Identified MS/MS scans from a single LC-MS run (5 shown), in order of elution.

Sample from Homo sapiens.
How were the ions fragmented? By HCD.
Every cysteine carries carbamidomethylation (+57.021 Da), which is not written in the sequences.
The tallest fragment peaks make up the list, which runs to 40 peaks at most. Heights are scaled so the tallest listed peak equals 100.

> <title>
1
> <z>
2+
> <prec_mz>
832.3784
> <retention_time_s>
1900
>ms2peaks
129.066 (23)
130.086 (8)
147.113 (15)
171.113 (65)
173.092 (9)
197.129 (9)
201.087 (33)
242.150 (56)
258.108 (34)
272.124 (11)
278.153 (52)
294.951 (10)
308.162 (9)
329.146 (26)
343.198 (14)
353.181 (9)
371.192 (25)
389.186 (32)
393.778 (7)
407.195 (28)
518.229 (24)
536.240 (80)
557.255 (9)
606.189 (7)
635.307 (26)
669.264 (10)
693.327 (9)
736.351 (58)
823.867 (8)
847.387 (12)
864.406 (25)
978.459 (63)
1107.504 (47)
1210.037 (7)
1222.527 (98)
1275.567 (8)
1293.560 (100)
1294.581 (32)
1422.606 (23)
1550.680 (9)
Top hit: IGAEADENQTVEEMK
ID confidence: firm
Other candidates: -
Elemental formula: C67H110N18O29S
Error: +0.9 ppm
Intensity explained: 89%
Observed mass: 1662.742 Da
Fragment annotation: {"y11": 1293.560, "y10": 1222.527, "y4": 536.240, "b2": 171.113, "y8": 978.459, "y6": 736.351, "b3": 242.150, "y2": 278.153, "y9": 1107.504, "int(GAE)": 258.108, "int(AE)": 201.087, "y3-H2O": 389.186, "y3": 407.195, "y5": 635.307, "int(GAEA)": 329.146, "y7": 864.406, "b4": 371.192, "y4-H2O": 518.229, "int(GA)": 129.066, "y12": 1422.606, "y1": 147.113, "a4": 343.198, "y7-NH3": 847.387, "int(AEA)": 272.124, "int(AE-CO)": 173.092, "b4-H2O": 353.181, "b6": 557.255, "y1-NH3": 130.086, "precursor-NH3++": 823.867}

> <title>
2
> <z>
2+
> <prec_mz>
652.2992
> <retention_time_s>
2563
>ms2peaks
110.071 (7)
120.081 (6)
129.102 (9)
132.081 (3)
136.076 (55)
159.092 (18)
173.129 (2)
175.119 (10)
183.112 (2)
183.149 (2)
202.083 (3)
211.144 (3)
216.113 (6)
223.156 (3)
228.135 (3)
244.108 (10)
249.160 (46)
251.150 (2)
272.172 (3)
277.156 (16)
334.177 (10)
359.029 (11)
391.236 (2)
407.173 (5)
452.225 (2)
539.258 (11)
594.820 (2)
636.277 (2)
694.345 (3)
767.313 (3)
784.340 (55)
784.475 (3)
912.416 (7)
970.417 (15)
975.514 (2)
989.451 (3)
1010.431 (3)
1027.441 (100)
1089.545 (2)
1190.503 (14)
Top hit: LYGWMNSNYR
ID confidence: firm
Other candidates: -
Elemental formula: C59H82N16O16S
Error: +1.8 ppm
Intensity explained: 82%
Observed mass: 1302.584 Da
Fragment annotation: {"y8": 1027.441, "immonium Y": 136.076, "y6": 784.340, "a2": 249.160, "immonium W": 159.092, "b2": 277.156, "y7": 970.417, "y9": 1190.503, "y4": 539.258, "b3": 334.177, "y1": 175.119, "int(GW)": 244.108, "int(GW-CO)": 216.113, "int(YGW)": 407.173, "y6-NH3": 767.313, "int(NS)": 202.083, "y5-NH3": 636.277, "y3": 452.225}

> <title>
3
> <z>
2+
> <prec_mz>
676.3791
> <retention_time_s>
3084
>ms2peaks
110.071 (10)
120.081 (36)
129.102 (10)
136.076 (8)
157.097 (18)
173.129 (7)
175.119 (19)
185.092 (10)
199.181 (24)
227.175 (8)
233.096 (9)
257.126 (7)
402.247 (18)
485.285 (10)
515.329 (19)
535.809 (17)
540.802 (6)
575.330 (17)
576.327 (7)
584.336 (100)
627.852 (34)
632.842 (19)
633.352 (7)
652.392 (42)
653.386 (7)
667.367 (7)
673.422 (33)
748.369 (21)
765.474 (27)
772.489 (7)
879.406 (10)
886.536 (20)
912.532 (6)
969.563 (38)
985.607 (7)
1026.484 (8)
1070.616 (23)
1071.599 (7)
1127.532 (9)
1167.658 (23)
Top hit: PSPTGFLHLGGLR
ID confidence: firm
Other candidates: -
Elemental formula: C62H98N18O16
Error: +2.1 ppm
Intensity explained: 65%
Observed mass: 1350.744 Da
Fragment annotation: {"y11++": 584.336, "y6": 652.392, "y9": 969.563, "immonium F": 120.081, "y12++": 627.852, "y7": 765.474, "y10": 1070.616, "y11": 1167.658, "y1": 175.119, "y5": 515.329, "y4": 402.247, "a2": 157.097, "y11-H2O++": 575.330, "y10++": 535.809, "b2": 185.092, "y9++": 485.285, "immonium H": 110.071, "precursor-H2O++": 667.367}

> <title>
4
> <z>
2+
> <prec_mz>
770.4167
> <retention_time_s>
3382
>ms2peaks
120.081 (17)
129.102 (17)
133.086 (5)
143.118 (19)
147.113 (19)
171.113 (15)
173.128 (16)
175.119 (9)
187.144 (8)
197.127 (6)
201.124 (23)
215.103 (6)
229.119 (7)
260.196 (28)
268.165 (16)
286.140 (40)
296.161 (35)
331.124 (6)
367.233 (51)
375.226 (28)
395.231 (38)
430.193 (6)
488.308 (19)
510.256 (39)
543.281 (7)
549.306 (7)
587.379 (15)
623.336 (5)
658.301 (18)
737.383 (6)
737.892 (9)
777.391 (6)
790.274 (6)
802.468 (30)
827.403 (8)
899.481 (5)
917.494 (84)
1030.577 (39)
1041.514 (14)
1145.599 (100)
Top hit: [Gln->pyro-Glu]-QLAVDIDSQVLDLK
ID confidence: firm
Other candidates: -
Elemental formula: C68H114N16O24
Error: -0.2 ppm
Intensity explained: 84%
Observed mass: 1538.819 Da
Fragment annotation: {"y10": 1145.599, "y8": 917.494, "a4": 367.233, "int(AVD)": 286.140, "y9": 1030.577, "b5": 510.256, "b4": 395.231, "b3": 296.161, "y7": 802.468, "y3": 375.226, "y2": 260.196, "int(DI-CO)": 201.124, "y4": 488.308, "int(AV-CO)": 143.118, "y1": 147.113, "y1-H2O": 129.102, "a3": 268.165, "int(AV)": 171.113, "y5": 587.379, "int(DI)": 229.119, "int(VD)": 215.103, "int(DSQV)": 430.193, "int(DSQ)": 331.124, "a2": 197.127, "y8-H2O": 899.481, "b6": 623.336}

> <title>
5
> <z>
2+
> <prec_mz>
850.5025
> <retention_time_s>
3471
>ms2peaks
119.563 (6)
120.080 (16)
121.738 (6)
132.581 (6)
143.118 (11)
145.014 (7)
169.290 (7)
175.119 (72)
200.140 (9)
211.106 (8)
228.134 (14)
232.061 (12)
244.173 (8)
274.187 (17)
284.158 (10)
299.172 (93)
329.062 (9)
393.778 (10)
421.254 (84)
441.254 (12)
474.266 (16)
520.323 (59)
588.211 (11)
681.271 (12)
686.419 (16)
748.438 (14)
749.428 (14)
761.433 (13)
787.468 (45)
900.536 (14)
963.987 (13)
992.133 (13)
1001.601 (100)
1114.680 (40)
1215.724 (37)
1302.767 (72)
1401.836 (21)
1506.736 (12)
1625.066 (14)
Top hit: AVQVSTITLTVIALDR
ID confidence: firm
Other candidates: -
Elemental formula: C75H134N20O24
Error: +1.4 ppm
Intensity explained: 59%
Observed mass: 1698.990 Da
Fragment annotation: {"y9": 1001.601, "b3": 299.172, "y1": 175.119, "y12": 1302.767, "y7": 787.468, "y10": 1114.680, "y11": 1215.724, "y13": 1401.836, "y4": 474.266, "y6": 686.419, "int(VQ)": 228.134, "y8": 900.536, "a2": 143.118, "int(VQ-CO)": 200.140}